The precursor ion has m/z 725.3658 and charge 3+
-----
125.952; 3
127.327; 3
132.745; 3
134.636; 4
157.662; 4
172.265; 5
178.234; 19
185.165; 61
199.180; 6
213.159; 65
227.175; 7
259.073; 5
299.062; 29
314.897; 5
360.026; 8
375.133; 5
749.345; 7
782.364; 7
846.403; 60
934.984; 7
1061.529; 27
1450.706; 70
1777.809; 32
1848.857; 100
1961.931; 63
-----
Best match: VLIADVDC[Carbamidomethyl]VQSKPIC[Carbamidomethyl]EAEK
Conf.: good, 90%
Runners-up: none
Modifications: carbamidomethylation on C8 and carbamidomethylation on C15
Chemical formula: C92H156N24O32S2
Calculated mass: 2173.0759 Da
Precursor mass error: -0.1 ppm
Explained intensity: 73%
Cleavages seen: 7 of 18
Protein match: Thioredoxin domain-containing protein 5 homolog (LOC113496860, A0A7E5VUL8)
Residues: 321-339
Protein's organism: Trichoplusia ni
Measured neutral mass: 2173.076 Da
Residues the ladder does not order: V1-L2, D5-V6, D7-Q10, S11-K12, I14-K19
Annotation:
y_16 1848.857
b_2 213.159
y_17 1961.931
a_2 185.165
y_7 846.403
y_15 1777.809
y_9 1061.529
y_13(2+) 782.364
LI internal 227.175
y_6 749.345
LI-CO internal 199.180
VDC[Carbamidomethyl] internal 375.133

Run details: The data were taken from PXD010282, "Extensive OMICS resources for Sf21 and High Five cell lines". The study's record names Spodoptera frugiperda and Trichoplusia ni. Sample conditions: strain: High Five; material: cells; extract: tryptic peptides, high pH reversed-phase prefractionated; method: MaxQuant Andromeda peak list, HCD FTMS. Proteolysis was carried out with trypsin. Fragments with a clear isotope pattern were recalculated as singly charged ions.